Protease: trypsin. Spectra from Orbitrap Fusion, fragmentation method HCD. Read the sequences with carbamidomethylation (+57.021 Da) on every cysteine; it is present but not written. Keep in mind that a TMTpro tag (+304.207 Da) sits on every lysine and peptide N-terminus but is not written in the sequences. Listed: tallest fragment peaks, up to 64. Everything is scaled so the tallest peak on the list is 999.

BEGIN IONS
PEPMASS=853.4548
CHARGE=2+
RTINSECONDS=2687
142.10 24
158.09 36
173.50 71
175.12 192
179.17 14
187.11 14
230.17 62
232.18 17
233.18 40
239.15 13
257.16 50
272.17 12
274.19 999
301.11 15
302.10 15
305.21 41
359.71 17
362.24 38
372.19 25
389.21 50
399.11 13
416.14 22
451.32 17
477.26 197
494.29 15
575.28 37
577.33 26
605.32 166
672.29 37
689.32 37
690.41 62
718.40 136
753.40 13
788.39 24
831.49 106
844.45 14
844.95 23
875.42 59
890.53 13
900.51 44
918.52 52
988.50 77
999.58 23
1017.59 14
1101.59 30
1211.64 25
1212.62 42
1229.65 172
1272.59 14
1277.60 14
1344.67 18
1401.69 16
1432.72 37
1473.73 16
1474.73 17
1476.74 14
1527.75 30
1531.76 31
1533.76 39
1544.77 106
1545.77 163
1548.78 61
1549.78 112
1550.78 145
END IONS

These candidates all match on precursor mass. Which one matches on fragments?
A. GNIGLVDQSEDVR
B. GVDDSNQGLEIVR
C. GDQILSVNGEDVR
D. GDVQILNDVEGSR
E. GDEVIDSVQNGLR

C, i.e. GDQILSVNGEDVR. Matched fragment ions of the b and y series: 6 for A, 5 for B, 19 for C, 5 for D and 5 for E.

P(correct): 99%
Ion assignments:
- y2, 274.19
- b2, 477.26
- y1, 175.12
- y11, 1229.65
- b3, 605.32
- b4, 718.40
- b5, 831.49
- y9, 988.50
- a4, 690.41
- y8, 875.42
- b6, 918.52
- y2-NH3, 257.16
- y3, 389.21
- b6-H2O, 900.51
- y11-NH3, 1212.62
- whole tag, 305.21
- b1, 362.24
- y6-NH3, 672.29
- y6, 689.32
- b11, 1432.72
- y5, 575.28
- y1-NH3, 158.09
- y10, 1101.59
- a3, 577.33
- y11-H2O, 1211.64
- y3-NH3, 372.19
- y7, 788.39
- precursor-NH3²⁺, 844.95
- b7-H2O, 999.58
- NGED internal, 416.14
- y12, 1344.67
- GED internal, 302.10
- NGE internal, 301.11
- precursor-H2O²⁺, 844.45
- b7, 1017.59
- SV internal, 187.11
- a6, 890.53